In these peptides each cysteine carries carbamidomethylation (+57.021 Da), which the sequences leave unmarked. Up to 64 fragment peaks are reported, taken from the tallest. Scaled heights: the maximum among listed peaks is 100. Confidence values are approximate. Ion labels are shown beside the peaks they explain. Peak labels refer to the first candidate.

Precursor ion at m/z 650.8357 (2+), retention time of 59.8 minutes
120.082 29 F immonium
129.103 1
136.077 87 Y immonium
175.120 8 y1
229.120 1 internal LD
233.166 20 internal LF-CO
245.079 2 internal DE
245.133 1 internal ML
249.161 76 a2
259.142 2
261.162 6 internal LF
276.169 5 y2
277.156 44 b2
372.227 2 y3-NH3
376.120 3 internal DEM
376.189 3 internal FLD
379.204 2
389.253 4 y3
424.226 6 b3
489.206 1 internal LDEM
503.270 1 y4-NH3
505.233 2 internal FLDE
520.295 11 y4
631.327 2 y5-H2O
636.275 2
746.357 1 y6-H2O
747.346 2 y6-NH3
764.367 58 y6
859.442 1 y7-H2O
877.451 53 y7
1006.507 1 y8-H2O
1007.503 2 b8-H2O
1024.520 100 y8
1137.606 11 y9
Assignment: YLFLDEMLTR [very high]
Modifications: none
Chemical formula: C60H93N13O17S
Calculated monoisotopic mass: 1299.6533 Da
Error: +2.7 ppm
Explained intensity: 99%
Bond coverage: 8 of 9
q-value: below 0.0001
From protein: BAG domain-containing protein Samui isoform X1 (LOC113494748, A0A7E5VL35)
Protein positions: 426-435
Residues the ladder does not order: D5-E6

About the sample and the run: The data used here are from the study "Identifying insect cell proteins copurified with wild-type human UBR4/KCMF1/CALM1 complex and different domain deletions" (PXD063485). Origin (species): Trichoplusia ni. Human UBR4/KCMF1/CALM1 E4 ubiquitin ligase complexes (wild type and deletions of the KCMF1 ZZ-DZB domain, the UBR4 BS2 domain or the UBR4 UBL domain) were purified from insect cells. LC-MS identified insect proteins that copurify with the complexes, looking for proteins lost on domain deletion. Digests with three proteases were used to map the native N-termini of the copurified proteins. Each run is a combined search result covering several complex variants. Conditions of this sample: strain: High Five cells; material: purified recombinant human UBR4/KCMF1/CALM1 complex with copurified insect proteins; extract: HisTrap affinity and size-exclusion purification. Proteins were cut into peptides with trypsin. Acquisition details: instrument Orbitrap Exploris 480, fragmentation HCD.